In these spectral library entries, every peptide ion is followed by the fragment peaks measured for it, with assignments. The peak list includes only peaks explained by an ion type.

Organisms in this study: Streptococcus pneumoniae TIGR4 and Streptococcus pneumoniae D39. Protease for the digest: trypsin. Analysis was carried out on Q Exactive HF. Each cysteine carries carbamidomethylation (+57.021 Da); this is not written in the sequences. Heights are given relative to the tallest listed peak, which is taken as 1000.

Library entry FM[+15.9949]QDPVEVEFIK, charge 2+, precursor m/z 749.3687
120.081; 1000 [imm F] | 129.102; 268 [y(1)-H2O] | 130.087; 198 [y(1)-NH3] | 147.112; 188 [y(1)] |
231.115; 373 [b(2)-CH4SO] | 260.198; 230 [y(2)] | 295.110; 546 [b(2)] | 326.172; 502 [internal PVE] |
423.176; 256 [b(3)] | 536.311; 350 [y(4)] | 701.350; 259 [internal PVEVEF] | 960.550; 874 [y(8)] |
1075.587; 186 [y(9)]
Est. probability: 0.99

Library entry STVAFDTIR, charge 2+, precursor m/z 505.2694
72.081; 1000 [imm V] | 86.096; 378 [imm L/I] | 120.081; 247 [imm F] | 161.092; 418 [a(2)] |
175.120; 505 [y(1)] | 189.085; 502 [b(2)] | 270.145; 582 [b(3)-H2O] | 389.245; 521 [y(3)] |
651.339; 487 [y(5)] | 722.375; 753 [y(6)]
Est. probability: 0.99

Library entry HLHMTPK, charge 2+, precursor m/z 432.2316
70.065; 414 [imm P] | 84.081; 266 [imm K-NH3] | 86.097; 96 [imm L/I] | 101.108; 47 [imm K] |
104.053; 103 [imm M] | 110.072; 1000 [imm H] | 130.086; 91 [y(1)-NH3] | 147.113; 270 [y(1)] |
223.155; 560 [a(2)] | 226.154; 205 [y(2)-H2O] | 227.142; 41 [y(2)-NH3] | 233.141; 39 [b(2)-H2O] |
241.109; 30 [internal HM-CO] | 244.165; 568 [y(2)] | 251.150; 536 [b(2)] | 260.132; 28 [b(4)²⁺] |
269.106; 229 [internal HM] | 301.644; 57 [b(5)-H2O²⁺] | 307.159; 32 [y(5)²⁺] | 310.650; 51 [b(5)²⁺] |
327.202; 34 [y(3)-H2O] | 345.214; 106 [y(3)] | 382.189; 55 [internal LHM] | 388.206; 94 [b(3)] |
423.228; 47 [p-H2O²⁺] | 458.238; 27 [y(4)-H2O] | 467.203; 42 [internal HMTP] | 519.244; 31 [b(4)] |
602.286; 29 [b(5)-H2O] | 613.307; 43 [y(5)]
Est. probability: 0.98

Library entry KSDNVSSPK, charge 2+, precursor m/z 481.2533
70.066; 121 [imm P] | 72.081; 57 [imm V] | 84.081; 1000 [imm K-NH3] | 101.106; 63 [a(1)] |
129.102; 630 [y(1)-H2O] | 130.085; 66 [y(1)-NH3] | 147.113; 154 [y(1)] | 216.134; 49 [b(2)] |
226.156; 65 [y(2)-H2O] | 244.167; 233 [y(2)] | 331.193; 52 [y(3)] | 418.227; 69 [y(4)] |
631.344; 43 [y(6)]
Est. probability: 0.99

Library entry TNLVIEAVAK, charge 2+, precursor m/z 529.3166
74.061; 184 [a(1)] | 86.097; 127 [imm L/I] | 87.056; 27 [imm N] | 130.086; 34 [y(1)-NH3] |
147.112; 91 [y(1)] | 188.104; 72 [a(2)] | 198.089; 51 [b(2)-H2O] | 199.070; 83 [b(2)-NH3] |
200.139; 107 [y(2)-H2O] | 201.087; 30 [internal EA] | 213.159; 97 [internal LV] | 216.098; 1000 [b(2)] |
218.150; 214 [y(2)] | 228.135; 28 [internal NL] | 242.150; 14 [internal AVA] | 243.134; 106 [internal IE] |
301.184; 17 [a(3)] | 311.173; 26 [b(3)-H2O] | 312.156; 39 [b(3)-NH3] | 314.170; 224 [internal IEA] |
317.218; 122 [y(3)] | 327.202; 17 [internal NLV] | 329.181; 218 [b(3)] | 342.204; 55 [internal VIE] |
371.193; 48 [internal EAVA] | 388.255; 177 [y(4)] | 411.225; 18 [b(4)-NH3] | 413.240; 215 [internal VIEA] |
428.247; 25 [b(4)] | 455.284; 26 [internal LVIE] | 499.291; 17 [y(5)-H2O] | 517.299; 119 [y(5)] |
630.380; 333 [y(6)] | 729.447; 137 [y(7)]
Est. probability: 0.99